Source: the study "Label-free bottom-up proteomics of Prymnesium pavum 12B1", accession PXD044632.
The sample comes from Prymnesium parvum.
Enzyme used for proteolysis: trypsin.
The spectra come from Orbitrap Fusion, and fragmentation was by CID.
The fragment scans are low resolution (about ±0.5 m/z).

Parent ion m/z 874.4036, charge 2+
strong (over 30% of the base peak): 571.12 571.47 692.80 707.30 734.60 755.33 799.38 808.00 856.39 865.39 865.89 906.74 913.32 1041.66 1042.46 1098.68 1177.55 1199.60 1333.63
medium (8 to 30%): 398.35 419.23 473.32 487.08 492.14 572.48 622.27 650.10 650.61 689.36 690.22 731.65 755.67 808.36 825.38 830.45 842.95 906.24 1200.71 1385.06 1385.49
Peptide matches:
1. ATIERPSSAQGTGQTED - 99%
PTMs: none
Share of listed intensity explained: 59%
Cleavages seen: 10 of 16
Protein match: Chromatin-remodeling complex ATPase (AB1Y20_006563, A0AB34IYG2)
Protein positions: 1111-1127
Species: Prymnesium parvum
Measured neutral mass: 1746.793 Da
Fragment ions: b10 1041.66; b12 1199.60; y7 707.30; b5 571.47; b9 913.32; b11 1098.68; b7 755.33; prec-H2O²⁺ 865.39; b10 M+1 1042.46; y13 1333.63; y9 906.74; b16²⁺ 808.00; y12 1177.55; y7-NH3 690.22; y7-H2O 689.36; b5 M+1 572.48; b8-NH3 825.38; y6 650.10; y4 492.14; b12 M+1 1200.71